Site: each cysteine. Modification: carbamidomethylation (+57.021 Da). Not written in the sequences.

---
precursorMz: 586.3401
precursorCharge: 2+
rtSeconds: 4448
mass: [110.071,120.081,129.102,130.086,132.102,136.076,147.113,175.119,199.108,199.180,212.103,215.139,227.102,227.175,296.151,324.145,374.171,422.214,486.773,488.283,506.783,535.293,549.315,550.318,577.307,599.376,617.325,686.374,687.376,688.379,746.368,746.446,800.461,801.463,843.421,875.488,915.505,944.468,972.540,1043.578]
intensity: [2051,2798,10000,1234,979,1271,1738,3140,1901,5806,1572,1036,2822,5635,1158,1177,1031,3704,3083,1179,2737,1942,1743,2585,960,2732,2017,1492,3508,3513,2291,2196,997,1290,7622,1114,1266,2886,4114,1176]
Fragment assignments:
y1: 147.113
y5: 599.376
y6: 746.446
y7: 875.488
y8: 972.540
y8^2: 486.773
y9: 1043.578
y1-H2O: 129.102
y1-NH3: 130.086
F immonium: 120.081
Possible sequences:
1) KAPEFPILEK | almost certain
Molecular formula: C56H90N12O15
From protein: BBSome complex member BBS4 (BBS4, Q1JQ97)
Taxon: Bos taurus
Likely interfering peptide: LLTPEEVVDR, charge 2, m/z 585.82; its peaks: y1 175.119, b2 227.175, y4 488.283, y5 617.325, y6 746.368, y7 843.421, y8 944.468

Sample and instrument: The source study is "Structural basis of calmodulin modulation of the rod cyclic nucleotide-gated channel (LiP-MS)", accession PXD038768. The origin of the sample is Bos taurus. Recorded for this sample: material: rod outer segment membranes. The proteins underwent trypsin digestion. MS instrument: Orbitrap Exploris 480 | fragmentation: HCD.